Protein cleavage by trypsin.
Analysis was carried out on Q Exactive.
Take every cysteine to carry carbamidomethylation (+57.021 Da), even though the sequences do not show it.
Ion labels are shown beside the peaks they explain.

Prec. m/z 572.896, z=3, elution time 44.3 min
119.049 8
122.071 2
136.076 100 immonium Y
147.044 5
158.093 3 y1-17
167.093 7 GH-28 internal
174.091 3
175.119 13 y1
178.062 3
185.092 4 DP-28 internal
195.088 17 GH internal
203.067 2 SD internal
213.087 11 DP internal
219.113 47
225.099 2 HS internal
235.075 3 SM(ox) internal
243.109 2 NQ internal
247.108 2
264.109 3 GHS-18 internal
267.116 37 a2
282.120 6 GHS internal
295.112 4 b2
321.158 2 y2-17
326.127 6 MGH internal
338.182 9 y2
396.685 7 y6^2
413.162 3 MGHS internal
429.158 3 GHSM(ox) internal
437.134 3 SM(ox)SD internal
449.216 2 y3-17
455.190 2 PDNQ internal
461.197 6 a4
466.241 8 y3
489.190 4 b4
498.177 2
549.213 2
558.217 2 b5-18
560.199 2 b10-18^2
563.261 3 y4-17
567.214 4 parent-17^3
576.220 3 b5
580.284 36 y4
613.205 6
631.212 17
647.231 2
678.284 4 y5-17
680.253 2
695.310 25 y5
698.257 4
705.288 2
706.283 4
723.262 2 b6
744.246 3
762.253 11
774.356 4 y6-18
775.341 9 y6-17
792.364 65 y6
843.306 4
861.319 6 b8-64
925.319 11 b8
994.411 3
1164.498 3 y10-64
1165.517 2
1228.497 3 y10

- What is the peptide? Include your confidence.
  1. YMGHSM(ox)SDPDNQYR (99%)

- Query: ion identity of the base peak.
  The peak at m/z 136.076 is assigned to immonium Y, which represents the immonium ion of tyrosine.

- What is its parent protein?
  pyruvate dehydrogenase (acetyl-transferring) (LtaPh_1813400, A0A640KF87, Leishmania tarentolae), residues 280 to 293.

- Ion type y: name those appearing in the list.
  y1, y2, y3, y4, y5, y6 and y10.